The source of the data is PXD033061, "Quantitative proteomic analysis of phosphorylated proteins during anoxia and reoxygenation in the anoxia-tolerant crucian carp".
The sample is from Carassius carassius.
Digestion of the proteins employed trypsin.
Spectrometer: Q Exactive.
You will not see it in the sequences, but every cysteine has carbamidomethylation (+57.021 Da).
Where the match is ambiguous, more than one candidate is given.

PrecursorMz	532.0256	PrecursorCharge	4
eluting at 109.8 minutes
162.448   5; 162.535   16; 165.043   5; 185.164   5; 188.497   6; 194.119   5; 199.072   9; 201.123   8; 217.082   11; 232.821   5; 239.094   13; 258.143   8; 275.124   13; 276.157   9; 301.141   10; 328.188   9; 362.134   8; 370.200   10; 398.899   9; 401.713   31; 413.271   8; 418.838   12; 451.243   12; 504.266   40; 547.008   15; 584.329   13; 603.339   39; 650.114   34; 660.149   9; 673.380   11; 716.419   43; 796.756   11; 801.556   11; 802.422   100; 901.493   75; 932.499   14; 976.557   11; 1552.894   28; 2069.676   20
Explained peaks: 276.157 = y2 +EK; 504.266 = y4 +DI; 603.339 = y5 +V; 716.419 = y6 +L; 932.499 = y8 +SE; 275.124 = b2 +HH; 673.380 = b6; 802.422 = b7 +E; 401.713 = b7²⁺; 901.493 = b8 +V; 451.243 = b8²⁺; 258.143 = y2-H2O; 370.200 = b3-H2O; 584.329 = b5-H2O; 328.188 = b6-H2O²⁺; 199.072 = int(ES-H2O); 217.082 = int(ES)
Interpretation: HHITIAEVYESELVDIEK
Chance of being right: 99%
Modifications: none | Theoretical neutral mass: 2124.0739 Da | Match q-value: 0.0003 | Precursor neutral mass: 2124.073 Da | Residues whose order the peaks leave open: I3-A6, Y9-E10, S11-E12, D15-I16, E17-K18